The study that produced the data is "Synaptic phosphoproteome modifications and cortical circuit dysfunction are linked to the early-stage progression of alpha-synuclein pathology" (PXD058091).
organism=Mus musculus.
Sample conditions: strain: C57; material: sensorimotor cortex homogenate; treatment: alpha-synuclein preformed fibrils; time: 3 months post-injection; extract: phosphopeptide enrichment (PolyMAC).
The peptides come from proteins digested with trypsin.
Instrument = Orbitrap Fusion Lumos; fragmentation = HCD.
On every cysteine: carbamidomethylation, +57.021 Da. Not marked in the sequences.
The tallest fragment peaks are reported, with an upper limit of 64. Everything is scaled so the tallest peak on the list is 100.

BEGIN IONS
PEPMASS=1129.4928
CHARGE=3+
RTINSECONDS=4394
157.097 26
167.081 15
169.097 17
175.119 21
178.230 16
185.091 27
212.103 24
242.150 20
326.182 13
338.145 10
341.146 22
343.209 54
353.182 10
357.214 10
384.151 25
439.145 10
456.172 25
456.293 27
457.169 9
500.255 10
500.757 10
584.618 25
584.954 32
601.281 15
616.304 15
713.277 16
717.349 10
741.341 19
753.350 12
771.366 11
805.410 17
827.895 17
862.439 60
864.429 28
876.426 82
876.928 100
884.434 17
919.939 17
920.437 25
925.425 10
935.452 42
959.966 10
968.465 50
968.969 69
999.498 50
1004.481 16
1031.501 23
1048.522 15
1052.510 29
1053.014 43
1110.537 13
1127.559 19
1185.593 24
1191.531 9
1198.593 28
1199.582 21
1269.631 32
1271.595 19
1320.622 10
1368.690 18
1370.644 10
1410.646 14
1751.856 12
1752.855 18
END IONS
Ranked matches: {"IQQFDDGGS[+79.9663]DEEDIWEEKHIAFTPESQR": "90%"}
Monoisotopic mass: 3385.4412 Da
Mass error: +4.5 ppm
Share of listed intensity explained: 16%
Protein: Serine/threonine-protein phosphatase 6 regulatory subunit 3 (Ppp6r3, Q922D4)
Location: 580-607
Protein's organism: Mus musculus
Measured neutral mass: 3385.457 Da
Order taken from the database: I1-Q2, Q3-K18, P24-Q27
Peak annotations: y1 at 175.119, b2 at 242.150, b3-NH3 at 353.182, b4-NH3 at 500.255, y5 at 616.304, y6 at 717.349, y7 at 864.429, y8 at 935.452, y9-NH3 at 1031.501, y9 at 1048.522, y10 at 1185.593, y22-H3PO4(2+) at 1271.595